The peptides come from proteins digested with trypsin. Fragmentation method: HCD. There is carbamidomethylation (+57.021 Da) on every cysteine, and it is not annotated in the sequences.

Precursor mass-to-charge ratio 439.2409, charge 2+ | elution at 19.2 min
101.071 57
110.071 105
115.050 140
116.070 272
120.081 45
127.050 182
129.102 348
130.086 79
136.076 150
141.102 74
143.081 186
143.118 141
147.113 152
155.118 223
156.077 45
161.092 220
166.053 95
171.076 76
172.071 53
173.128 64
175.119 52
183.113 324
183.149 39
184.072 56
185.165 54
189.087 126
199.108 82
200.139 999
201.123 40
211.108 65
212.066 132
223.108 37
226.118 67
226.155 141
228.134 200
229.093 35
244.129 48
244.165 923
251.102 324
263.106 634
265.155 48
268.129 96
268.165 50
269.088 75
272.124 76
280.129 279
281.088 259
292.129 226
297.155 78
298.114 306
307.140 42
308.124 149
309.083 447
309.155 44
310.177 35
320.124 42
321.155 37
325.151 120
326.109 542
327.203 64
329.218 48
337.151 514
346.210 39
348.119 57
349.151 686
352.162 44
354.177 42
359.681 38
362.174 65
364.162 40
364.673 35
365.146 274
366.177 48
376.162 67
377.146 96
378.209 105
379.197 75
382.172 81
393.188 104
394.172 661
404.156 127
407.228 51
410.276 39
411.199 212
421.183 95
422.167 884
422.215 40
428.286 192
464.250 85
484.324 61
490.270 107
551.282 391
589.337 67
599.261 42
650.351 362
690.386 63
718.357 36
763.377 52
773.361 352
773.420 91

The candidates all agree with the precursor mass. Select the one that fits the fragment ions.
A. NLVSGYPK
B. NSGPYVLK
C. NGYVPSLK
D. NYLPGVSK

NLVSGYPK, listed as A. b and y ions that find a matching peak: 8 for A, 1 for B, 2 for C and 1 for D.

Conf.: very high, 99%
Fragment assignments: 129.102 [y1-H2O]; 130.086 [y1-NH3]; 136.076 [imm Y]; 147.113 [y1]; 200.139 [a2]; 211.108 [b2-NH3]; 226.118 [internal VSG-H2O]; 226.155 [y2-H2O]; 228.134 [b2]; 244.129 [internal VSG]; 244.165 [y2]; 308.124 [internal SGY]; 310.177 [b3-NH3]; 327.203 [b3]; 407.228 [y3]; 464.250 [y4]; 551.282 [y5]; 650.351 [y6]